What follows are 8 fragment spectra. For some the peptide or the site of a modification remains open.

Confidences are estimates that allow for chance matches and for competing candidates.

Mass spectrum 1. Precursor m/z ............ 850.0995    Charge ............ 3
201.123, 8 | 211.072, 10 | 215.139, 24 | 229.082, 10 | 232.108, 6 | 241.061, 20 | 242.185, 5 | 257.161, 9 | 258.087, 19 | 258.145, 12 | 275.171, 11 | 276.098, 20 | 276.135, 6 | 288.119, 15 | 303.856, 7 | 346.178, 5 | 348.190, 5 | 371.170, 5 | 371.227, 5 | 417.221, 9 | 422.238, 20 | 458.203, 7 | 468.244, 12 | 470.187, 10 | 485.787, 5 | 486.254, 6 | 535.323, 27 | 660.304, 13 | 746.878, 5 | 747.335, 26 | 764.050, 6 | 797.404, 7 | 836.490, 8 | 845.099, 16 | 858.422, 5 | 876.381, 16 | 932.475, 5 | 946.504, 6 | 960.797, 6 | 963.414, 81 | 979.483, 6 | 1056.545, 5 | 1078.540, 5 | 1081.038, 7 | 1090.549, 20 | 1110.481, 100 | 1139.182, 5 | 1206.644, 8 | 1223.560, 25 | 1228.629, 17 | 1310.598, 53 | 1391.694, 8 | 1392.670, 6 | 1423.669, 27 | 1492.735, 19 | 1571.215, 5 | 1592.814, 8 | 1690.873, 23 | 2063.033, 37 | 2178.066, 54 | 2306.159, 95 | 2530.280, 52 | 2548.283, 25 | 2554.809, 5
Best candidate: no reliable match

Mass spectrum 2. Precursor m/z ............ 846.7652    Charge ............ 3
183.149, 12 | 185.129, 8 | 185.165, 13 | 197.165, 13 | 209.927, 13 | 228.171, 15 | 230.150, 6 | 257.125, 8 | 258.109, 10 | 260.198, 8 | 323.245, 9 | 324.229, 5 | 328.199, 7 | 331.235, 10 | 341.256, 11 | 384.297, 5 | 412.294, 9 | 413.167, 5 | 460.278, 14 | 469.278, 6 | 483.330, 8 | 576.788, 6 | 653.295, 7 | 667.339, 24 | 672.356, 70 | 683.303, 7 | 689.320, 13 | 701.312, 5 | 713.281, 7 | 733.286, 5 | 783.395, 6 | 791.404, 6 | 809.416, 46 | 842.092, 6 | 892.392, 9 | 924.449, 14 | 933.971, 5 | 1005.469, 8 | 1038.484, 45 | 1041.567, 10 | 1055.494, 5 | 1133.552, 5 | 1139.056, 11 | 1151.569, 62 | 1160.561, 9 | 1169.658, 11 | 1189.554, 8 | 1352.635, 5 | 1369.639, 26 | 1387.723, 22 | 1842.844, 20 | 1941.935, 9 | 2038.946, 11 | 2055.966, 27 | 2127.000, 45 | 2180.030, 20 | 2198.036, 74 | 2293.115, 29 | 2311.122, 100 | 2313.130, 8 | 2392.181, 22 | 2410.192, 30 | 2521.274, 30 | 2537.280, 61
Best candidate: KVIAANVDETKW[+31.9898]INDHPDEALK
Confidence in the match: 0.90
Protein match: ABC uptake transporter, substrate-binding protein (NVIE_024150, A0A060HND3)
Fragment annotation: 185.13 -> int(IA); 228.17 -> b2; 230.15 -> int(TK); 257.13 -> int(AAN); 260.20 -> y2; 323.25 -> b3-H2O; 324.23 -> b3-NH3; 331.24 -> y3; 341.26 -> b3; 384.30 -> a4; 412.29 -> b4; 413.17 -> int(PDEA); 460.28 -> y4; 483.33 -> b5; 672.36 -> y6; 791.40 -> y7-H2O; 809.42 -> y7; 924.45 -> y8; 933.97 -> b16^2+; 1038.48 -> y9; 1041.57 -> b10; 1055.49 -> y18-NH3^2+; 1133.55 -> y10-H2O; 1151.57 -> y10; 1169.66 -> b11; 1369.64 -> y11; 1387.72 -> b12; 1842.84 -> y15; 1941.94 -> y16; 2038.95 -> y17-NH3; 2055.97 -> y17; 2127.00 -> y18; 2180.03 -> y19-H2O; 2198.04 -> y19; 2293.12 -> y20-H2O; 2311.12 -> y20; 2392.18 -> b21; 2410.19 -> y21

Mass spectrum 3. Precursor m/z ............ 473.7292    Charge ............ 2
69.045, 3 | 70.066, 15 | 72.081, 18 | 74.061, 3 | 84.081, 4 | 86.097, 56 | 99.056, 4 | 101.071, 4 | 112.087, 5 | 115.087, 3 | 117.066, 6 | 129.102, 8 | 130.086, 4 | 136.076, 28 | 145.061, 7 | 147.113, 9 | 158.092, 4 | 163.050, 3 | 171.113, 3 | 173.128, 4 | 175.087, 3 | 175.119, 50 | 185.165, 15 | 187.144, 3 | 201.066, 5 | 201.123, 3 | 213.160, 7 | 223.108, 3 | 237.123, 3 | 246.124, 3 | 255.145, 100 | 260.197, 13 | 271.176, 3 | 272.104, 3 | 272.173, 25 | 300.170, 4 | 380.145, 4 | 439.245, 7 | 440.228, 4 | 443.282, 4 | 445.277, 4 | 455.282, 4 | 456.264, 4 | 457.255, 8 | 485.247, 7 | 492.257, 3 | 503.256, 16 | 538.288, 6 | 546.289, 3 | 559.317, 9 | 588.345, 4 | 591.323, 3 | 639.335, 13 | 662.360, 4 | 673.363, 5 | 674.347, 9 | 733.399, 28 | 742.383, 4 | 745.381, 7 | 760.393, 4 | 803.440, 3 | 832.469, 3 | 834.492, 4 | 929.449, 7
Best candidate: GSYTYDLK
Confidence in the match: 0.80
Fragment annotation: 74.06 -> immonium T; 84.08 -> immonium K-NH3; 86.10 -> immonium L/I; 117.07 -> a2; 129.10 -> y1-H2O; 130.09 -> y1-NH3; 136.08 -> immonium Y; 145.06 -> b2; 147.11 -> y1; 260.20 -> y2; 380.15 -> int(TYD); 538.29 -> y4; 639.34 -> y5

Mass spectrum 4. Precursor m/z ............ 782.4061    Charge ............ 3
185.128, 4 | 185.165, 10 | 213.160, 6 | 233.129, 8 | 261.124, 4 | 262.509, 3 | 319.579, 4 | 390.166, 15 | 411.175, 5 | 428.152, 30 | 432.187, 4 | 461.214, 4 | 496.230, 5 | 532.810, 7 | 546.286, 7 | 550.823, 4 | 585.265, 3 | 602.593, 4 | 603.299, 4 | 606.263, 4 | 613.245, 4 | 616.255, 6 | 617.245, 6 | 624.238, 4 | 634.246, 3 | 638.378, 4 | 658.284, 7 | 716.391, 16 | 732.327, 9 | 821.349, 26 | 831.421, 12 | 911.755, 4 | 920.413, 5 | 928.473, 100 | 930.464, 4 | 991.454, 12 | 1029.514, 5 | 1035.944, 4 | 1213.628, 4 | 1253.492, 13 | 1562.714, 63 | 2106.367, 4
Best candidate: LVPYEPGNYVALTPN[+0.9840]GIGNVEK
Confidence in the match: 0.90
Protein match: dolichyl-phosphooligosaccharide-protein glycotransferase (NVIE_025270, A0A060HUN4)
Fragment annotation: 185.17 -> a2; 213.16 -> b2; 390.17 -> int(PYE); 432.19 -> int(PGNY); 546.29 -> y5; 658.28 -> int(PYEPGN); 716.39 -> y7; 831.42 -> y8; 928.47 -> y9; 1029.51 -> y10; 1213.63 -> y12

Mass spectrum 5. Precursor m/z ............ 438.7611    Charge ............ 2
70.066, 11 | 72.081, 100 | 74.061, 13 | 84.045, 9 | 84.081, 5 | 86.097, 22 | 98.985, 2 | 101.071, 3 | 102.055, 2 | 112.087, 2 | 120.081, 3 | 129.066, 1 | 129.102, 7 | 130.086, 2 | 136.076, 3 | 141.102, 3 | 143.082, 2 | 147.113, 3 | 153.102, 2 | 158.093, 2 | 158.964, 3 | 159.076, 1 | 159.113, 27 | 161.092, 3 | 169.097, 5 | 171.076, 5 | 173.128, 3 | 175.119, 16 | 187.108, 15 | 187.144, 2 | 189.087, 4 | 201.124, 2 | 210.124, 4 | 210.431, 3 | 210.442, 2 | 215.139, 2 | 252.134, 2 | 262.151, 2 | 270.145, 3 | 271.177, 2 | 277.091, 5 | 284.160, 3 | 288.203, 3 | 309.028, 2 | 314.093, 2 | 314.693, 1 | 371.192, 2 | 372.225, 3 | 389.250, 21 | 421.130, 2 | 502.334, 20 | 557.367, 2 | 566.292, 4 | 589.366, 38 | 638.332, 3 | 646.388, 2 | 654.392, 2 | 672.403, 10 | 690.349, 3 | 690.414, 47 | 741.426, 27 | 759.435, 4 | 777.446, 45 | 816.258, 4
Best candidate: VSTSITLR
Confidence in the match: 0.99
Protein match: Uncharacterized protein (NVIE_016740, A0A060HS03)
Fragment annotation: 72.08 -> immonium V; 74.06 -> immonium T; 86.10 -> immonium L/I; 112.09 -> immonium R-NH3; 158.09 -> y1-NH3; 159.11 -> a2; 161.09 -> int(ST-CO); 169.10 -> b2-H2O; 171.08 -> int(ST-H2O); 173.13 -> int(SI-CO); 175.12 -> y1; 187.11 -> b2; 187.14 -> int(IT-CO); 189.09 -> int(ST); 201.12 -> int(SI); 215.14 -> int(IT); 270.15 -> b3-H2O; 271.18 -> y2-NH3; 288.20 -> y2; 372.23 -> y3-NH3; 389.25 -> y3; 502.33 -> y4; 589.37 -> y5; 672.40 -> y6-H2O; 690.41 -> y6; 759.44 -> y7-H2O; 777.45 -> y7

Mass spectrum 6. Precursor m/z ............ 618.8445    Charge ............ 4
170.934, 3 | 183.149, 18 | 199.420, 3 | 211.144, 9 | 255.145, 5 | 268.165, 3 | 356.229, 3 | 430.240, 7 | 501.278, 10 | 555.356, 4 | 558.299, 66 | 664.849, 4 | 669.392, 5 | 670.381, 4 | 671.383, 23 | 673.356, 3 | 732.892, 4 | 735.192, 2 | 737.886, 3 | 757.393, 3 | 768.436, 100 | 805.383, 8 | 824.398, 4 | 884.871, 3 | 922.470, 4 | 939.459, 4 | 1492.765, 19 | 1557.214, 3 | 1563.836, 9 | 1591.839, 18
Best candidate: VKQ[+0.9840]VVDPSKDFTFVLPIGASAPR
Confidence in the match: 0.45
Fragment annotation: 211.14 -> b2-NH3; 255.15 -> y2-NH3; 268.17 -> int(PIG); 430.24 -> y4; 501.28 -> y5; 555.36 -> b5; 558.30 -> y6; 670.38 -> b6; 671.38 -> y7; 673.36 -> b12^2+; 737.89 -> b13-H2O^2+; 768.44 -> y8; 1492.77 -> b13; 1563.84 -> a14; 1591.84 -> b14

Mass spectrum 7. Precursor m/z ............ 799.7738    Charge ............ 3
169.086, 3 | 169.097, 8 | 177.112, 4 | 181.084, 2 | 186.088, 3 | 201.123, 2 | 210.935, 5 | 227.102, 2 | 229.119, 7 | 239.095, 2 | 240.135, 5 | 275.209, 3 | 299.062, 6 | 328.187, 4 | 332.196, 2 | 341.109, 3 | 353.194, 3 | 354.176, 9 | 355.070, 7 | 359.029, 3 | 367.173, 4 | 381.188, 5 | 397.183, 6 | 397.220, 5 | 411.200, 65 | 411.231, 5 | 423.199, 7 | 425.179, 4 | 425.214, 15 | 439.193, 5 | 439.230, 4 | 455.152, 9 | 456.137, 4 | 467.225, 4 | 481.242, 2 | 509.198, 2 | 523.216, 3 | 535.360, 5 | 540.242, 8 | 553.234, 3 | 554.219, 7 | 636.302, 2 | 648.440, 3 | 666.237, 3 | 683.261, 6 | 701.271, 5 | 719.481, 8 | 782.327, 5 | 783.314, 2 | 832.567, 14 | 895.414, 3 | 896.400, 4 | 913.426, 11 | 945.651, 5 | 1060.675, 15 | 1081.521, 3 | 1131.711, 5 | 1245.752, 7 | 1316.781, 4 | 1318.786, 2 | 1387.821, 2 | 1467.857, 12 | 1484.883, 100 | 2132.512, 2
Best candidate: EN[+0.9840]GGNVEVIPAANADILALFLKK
Confidence in the match: 0.90
Protein match: ABC uptake transporter, substrate-binding protein (NVIE_024150, A0A060HND3)
Fragment annotation: 169.10 -> int(PA); 186.09 -> int(AN); 201.12 -> int(VE-CO); 229.12 -> int(VE); 240.14 -> int(PAA); 275.21 -> y2; 328.19 -> int(VEV); 332.20 -> int(ALF); 341.11 -> b4-H2O; 354.18 -> int(PAAN); 425.21 -> int(PAANA); 455.15 -> b5-H2O; 456.14 -> b5-NH3; 535.36 -> y4; 540.24 -> int(PAANAD); 554.22 -> b6-H2O; 648.44 -> y5; 683.26 -> b7-H2O; 701.27 -> b7; 719.48 -> y6; 782.33 -> b8-H2O; 783.31 -> b8-NH3; 832.57 -> y7; 895.41 -> b9-H2O; 896.40 -> b9-NH3; 913.43 -> b9; 945.65 -> y8; 1060.68 -> y9; 1081.52 -> b11; 1131.71 -> y10; 1245.75 -> y11; 1316.78 -> y12; 1387.82 -> y13; 1467.86 -> y14-NH3; 1484.88 -> y14

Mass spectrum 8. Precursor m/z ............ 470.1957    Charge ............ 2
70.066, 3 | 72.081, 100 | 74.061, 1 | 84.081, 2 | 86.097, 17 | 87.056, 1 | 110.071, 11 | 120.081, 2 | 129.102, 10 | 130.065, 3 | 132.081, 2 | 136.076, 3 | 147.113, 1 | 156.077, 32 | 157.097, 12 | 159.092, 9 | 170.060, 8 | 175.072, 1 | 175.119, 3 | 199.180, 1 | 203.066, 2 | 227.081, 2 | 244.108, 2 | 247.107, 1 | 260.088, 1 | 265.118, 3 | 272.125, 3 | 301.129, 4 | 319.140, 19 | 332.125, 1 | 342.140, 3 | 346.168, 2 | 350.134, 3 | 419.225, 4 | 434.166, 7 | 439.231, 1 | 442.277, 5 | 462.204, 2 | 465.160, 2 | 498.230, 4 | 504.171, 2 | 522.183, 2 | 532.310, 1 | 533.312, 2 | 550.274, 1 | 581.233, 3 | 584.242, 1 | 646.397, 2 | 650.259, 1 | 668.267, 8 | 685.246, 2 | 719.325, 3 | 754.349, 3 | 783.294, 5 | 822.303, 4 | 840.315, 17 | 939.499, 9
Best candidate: VGDSFDYH
Confidence in the match: 0.99
Protein match: Putative blue (Type 1) copper domain protein (NVIE_027550, A0A060HVG4)
Fragment annotation: 72.08 -> immonium V; 110.07 -> immonium H; 120.08 -> immonium F; 129.10 -> a2; 136.08 -> immonium Y; 156.08 -> y1; 157.10 -> b2; 175.07 -> int(DS-CO); 203.07 -> int(DS); 260.09 -> int(GDS); 272.13 -> b3; 301.13 -> y2-H2O; 319.14 -> y2; 332.13 -> int(DSF-H2O); 350.13 -> int(DSF); 434.17 -> y3; 465.16 -> int(DSFD); 581.23 -> y4; 650.26 -> y5-H2O; 668.27 -> y5; 783.29 -> y6; 822.30 -> y7-H2O; 840.32 -> y7

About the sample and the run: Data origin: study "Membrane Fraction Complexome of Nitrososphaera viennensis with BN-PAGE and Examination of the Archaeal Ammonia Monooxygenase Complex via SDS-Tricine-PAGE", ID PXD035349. The analysed material came from Nitrososphaera viennensis EN76. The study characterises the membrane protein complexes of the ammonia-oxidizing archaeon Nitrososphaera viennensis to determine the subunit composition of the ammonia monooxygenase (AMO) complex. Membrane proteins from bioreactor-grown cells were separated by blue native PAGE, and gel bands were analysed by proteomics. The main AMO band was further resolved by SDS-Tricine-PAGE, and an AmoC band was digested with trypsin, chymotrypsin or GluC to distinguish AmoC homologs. The proteins were cleaved with trypsin. Tandem mass spectra were obtained on Q Exactive HF. Processing: isotope clusters collapsed and converted to charge 1; other peaks left as measured.